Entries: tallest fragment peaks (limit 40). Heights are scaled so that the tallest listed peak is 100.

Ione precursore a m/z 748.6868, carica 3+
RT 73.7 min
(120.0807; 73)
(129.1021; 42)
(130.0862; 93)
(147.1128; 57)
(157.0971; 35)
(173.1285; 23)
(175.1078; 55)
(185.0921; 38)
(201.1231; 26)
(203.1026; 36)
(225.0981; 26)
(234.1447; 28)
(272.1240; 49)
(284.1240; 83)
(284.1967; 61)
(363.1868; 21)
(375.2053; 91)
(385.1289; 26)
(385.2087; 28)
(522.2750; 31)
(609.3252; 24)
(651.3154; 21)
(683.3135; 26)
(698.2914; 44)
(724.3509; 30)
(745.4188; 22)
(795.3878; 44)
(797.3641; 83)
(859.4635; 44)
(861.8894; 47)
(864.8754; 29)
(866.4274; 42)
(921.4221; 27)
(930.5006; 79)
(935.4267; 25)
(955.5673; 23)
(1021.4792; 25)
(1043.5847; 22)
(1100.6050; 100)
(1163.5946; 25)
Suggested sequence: TTSLILDTPQAADLDEFPMK with a calcium ion in place of two protons (+37.947 Da) (unlocalised)
Conf.: 40%
Next best: nothing close
Measured neutral mass: 2243.039 Da
Interpreted peaks:
| m/z | ion |
|---|---|
| 120.0807 | F immonium |
| 129.1021 | y1-H2O |
| 130.0862 | y1-NH3 |
| 147.1128 | y1 |
| 175.1078 | a2 |
| 185.0921 | b2-H2O |
| 203.1026 | b2 |
| 272.1240 | b3-H2O |
| 375.2053 | y3 |
| 385.2087 | b4-H2O |
| 522.2750 | y4 |
| 651.3154 | y5 |
| 864.8754 | y15++ |
| 921.4221 | y16++ |
| 1021.4792 | y18++ |

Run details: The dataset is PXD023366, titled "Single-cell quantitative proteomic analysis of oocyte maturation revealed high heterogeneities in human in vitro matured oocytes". Material from Homo sapiens was analysed. Sample conditions: material: oocyte (single cell); time: germinal vesicle stage; treatment: none (immature). Cleaved with trypsin. MS/MS on Q Exactive HF, fragmentation by HCD.